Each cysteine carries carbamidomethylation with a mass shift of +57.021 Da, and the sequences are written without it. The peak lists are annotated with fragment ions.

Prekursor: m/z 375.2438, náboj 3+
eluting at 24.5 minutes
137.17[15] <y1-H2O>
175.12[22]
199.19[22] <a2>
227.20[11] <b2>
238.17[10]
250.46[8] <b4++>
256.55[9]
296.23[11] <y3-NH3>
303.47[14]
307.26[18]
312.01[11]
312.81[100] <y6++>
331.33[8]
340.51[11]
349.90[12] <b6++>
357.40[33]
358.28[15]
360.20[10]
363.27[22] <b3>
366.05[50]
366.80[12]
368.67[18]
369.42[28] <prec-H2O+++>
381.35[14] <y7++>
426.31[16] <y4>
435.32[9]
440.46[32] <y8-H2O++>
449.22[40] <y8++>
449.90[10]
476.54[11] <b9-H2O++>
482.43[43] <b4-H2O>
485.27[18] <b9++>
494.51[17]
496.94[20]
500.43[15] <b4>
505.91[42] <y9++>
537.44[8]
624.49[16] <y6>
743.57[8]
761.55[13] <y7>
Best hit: LLK[Label:13C(6)15N(2)]HPTIASK[Label:13C(6)15N(2)]
Conf.: 99%
Could also be: n/a
Modified residues: a heavy SILAC label on K3 and a heavy SILAC label on K10
Calculated monoisotopic mass: 1122.7096 Da
Explained intensity: 61%
From protein: Phosphoribosylformylglycinamidine synthase subunit PurL (purL, A6QFS7)
Protein positions: 409-418
Species: Staphylococcus aureus
Neutral mass: 1122.710 Da
Stretches of unproven order: P5-T6, I7-S9

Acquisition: Sampled organism(s): Staphylococcus aureus subsp. aureus str. Newman. Protease: trypsin. The method of fragmentation was CID. Fragment masses are of low resolution, good to about 0.5 m/z.